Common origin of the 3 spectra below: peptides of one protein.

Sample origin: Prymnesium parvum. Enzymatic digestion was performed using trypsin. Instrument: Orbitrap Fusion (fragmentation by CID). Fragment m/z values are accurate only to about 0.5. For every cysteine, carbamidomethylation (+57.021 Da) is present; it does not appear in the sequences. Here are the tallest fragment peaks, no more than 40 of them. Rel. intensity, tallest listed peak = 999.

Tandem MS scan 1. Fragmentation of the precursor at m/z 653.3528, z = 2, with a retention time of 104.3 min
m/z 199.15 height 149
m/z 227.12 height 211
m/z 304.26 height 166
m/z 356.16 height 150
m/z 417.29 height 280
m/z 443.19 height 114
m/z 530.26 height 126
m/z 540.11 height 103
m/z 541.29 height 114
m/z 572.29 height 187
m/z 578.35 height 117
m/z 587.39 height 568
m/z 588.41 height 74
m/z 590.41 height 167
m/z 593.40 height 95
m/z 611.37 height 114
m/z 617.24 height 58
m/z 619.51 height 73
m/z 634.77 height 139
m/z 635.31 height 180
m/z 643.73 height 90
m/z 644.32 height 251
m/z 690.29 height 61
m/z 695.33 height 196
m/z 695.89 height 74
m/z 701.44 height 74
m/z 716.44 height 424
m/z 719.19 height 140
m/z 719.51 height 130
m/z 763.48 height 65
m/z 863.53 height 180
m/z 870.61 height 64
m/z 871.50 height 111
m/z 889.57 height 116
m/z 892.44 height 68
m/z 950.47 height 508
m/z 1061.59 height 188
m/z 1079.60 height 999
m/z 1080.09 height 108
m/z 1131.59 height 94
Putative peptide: LIESFEGLLER
Chance of being right: 99%
Peak labels:
m/z 199.15 height 149 ann a2
m/z 227.12 height 211 ann b2
m/z 304.26 height 166 ann y2
m/z 356.16 height 150 ann b3
m/z 417.29 height 280 ann y3
m/z 443.19 height 114 ann b4
m/z 530.26 height 126 ann y4
m/z 540.11 height 103 ann ?
m/z 541.29 height 114 ann ?
m/z 572.29 height 187 ann b5-H2O
m/z 578.35 height 117 ann ?
m/z 587.39 height 568 ann y5
m/z 588.41 height 74 ann y5 isotope
m/z 590.41 height 167 ann b5
m/z 593.40 height 95 ann ?
m/z 611.37 height 114 ann ?
m/z 617.24 height 58 ann ?
m/z 619.51 height 73 ann ?
m/z 634.77 height 139 ann ?
m/z 635.31 height 180 ann ?
m/z 643.73 height 90 ann ?
m/z 644.32 height 251 ann precursor-H2O++
m/z 690.29 height 61 ann ?
m/z 695.33 height 196 ann ?
m/z 695.89 height 74 ann ?
m/z 701.44 height 74 ann b6-H2O
m/z 716.44 height 424 ann y6
m/z 719.19 height 140 ann b6
m/z 719.51 height 130 ann ?
m/z 763.48 height 65 ann ?
m/z 863.53 height 180 ann y7
m/z 870.61 height 64 ann ?
m/z 871.50 height 111 ann b8-H2O
m/z 889.57 height 116 ann b8
m/z 892.44 height 68 ann ?
m/z 950.47 height 508 ann y8
m/z 1061.59 height 188 ann y9-H2O
m/z 1079.60 height 999 ann y9
m/z 1080.09 height 108 ann ?
m/z 1131.59 height 94 ann b10

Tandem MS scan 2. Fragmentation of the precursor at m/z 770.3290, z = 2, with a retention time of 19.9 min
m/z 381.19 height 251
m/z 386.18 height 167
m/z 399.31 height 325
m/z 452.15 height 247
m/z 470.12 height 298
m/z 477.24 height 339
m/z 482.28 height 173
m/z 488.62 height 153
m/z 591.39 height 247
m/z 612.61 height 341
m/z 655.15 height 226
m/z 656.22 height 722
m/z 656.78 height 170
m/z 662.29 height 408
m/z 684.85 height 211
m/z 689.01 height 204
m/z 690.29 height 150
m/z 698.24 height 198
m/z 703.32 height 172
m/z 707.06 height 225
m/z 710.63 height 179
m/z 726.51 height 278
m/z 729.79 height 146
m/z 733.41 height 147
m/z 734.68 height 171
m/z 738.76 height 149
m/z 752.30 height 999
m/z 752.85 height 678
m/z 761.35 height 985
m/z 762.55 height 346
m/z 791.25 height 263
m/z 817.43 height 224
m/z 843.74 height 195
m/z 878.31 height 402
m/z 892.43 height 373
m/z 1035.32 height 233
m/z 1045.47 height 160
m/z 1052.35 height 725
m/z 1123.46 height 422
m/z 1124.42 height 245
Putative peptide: EVSTACTEANDNTK
Chance of being right: 99%
Peak labels:
m/z 381.19 height 251 ann ?
m/z 386.18 height 167 ann ?
m/z 399.31 height 325 ann ?
m/z 452.15 height 247 ann ?
m/z 470.12 height 298 ann b5-H2O
m/z 477.24 height 339 ann y4
m/z 482.28 height 173 ann ?
m/z 488.62 height 153 ann ?
m/z 591.39 height 247 ann y5
m/z 612.61 height 341 ann y11++
m/z 655.15 height 226 ann ?
m/z 656.22 height 722 ann y12++
m/z 656.78 height 170 ann ?
m/z 662.29 height 408 ann y6
m/z 684.85 height 211 ann ?
m/z 689.01 height 204 ann ?
m/z 690.29 height 150 ann ?
m/z 698.24 height 198 ann ?
m/z 703.32 height 172 ann ?
m/z 707.06 height 225 ann ?
m/z 710.63 height 179 ann ?
m/z 726.51 height 278 ann ?
m/z 729.79 height 146 ann ?
m/z 733.41 height 147 ann ?
m/z 734.68 height 171 ann ?
m/z 738.76 height 149 ann ?
m/z 752.30 height 999 ann ?
m/z 752.85 height 678 ann ?
m/z 761.35 height 985 ann precursor-H2O++
m/z 762.55 height 346 ann ?
m/z 791.25 height 263 ann y7
m/z 817.43 height 224 ann ?
m/z 843.74 height 195 ann ?
m/z 878.31 height 402 ann b8
m/z 892.43 height 373 ann y8
m/z 1035.32 height 233 ann ?
m/z 1045.47 height 160 ann b10-H2O
m/z 1052.35 height 725 ann y9
m/z 1123.46 height 422 ann y10
m/z 1124.42 height 245 ann y10 isotope

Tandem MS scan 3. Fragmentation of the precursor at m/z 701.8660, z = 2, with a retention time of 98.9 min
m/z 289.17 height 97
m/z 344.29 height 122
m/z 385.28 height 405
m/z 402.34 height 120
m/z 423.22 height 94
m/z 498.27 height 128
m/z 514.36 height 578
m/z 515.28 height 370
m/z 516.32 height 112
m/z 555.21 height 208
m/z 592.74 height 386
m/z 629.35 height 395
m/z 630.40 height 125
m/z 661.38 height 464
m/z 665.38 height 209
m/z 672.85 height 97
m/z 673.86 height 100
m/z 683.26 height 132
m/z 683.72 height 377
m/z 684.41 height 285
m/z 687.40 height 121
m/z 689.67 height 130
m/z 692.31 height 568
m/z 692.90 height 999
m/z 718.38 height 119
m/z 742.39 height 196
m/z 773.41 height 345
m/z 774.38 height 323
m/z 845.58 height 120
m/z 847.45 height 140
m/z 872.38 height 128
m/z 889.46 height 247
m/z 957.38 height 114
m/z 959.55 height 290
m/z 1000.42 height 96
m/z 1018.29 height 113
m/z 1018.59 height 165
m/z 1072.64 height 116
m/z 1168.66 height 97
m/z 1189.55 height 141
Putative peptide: SDQINALFEPLR
Chance of being right: 99%
Peak labels:
m/z 289.17 height 97 ann ?
m/z 344.29 height 122 ann ?
m/z 385.28 height 405 ann y3
m/z 402.34 height 120 ann ?
m/z 423.22 height 94 ann y7++
m/z 498.27 height 128 ann ?
m/z 514.36 height 578 ann y4
m/z 515.28 height 370 ann ?
m/z 516.32 height 112 ann ?
m/z 555.21 height 208 ann ?
m/z 592.74 height 386 ann ?
m/z 629.35 height 395 ann b6
m/z 630.40 height 125 ann b6 isotope
m/z 661.38 height 464 ann y5
m/z 665.38 height 209 ann ?
m/z 672.85 height 97 ann ?
m/z 673.86 height 100 ann ?
m/z 683.26 height 132 ann ?
m/z 683.72 height 377 ann ?
m/z 684.41 height 285 ann ?
m/z 687.40 height 121 ann ?
m/z 689.67 height 130 ann ?
m/z 692.31 height 568 ann ?
m/z 692.90 height 999 ann precursor-H2O++
m/z 718.38 height 119 ann ?
m/z 742.39 height 196 ann b7
m/z 773.41 height 345 ann ?
m/z 774.38 height 323 ann ?
m/z 845.58 height 120 ann y7
m/z 847.45 height 140 ann ?
m/z 872.38 height 128 ann b8-NH3
m/z 889.46 height 247 ann b8
m/z 957.38 height 114 ann ?
m/z 959.55 height 290 ann y8
m/z 1000.42 height 96 ann b9-H2O
m/z 1018.29 height 113 ann ?
m/z 1018.59 height 165 ann b9
m/z 1072.64 height 116 ann y9
m/z 1168.66 height 97 ann ?
m/z 1189.55 height 141 ann ?

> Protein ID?
Dynein heavy chain (AB1Y20_010554, A0AB34ISL0).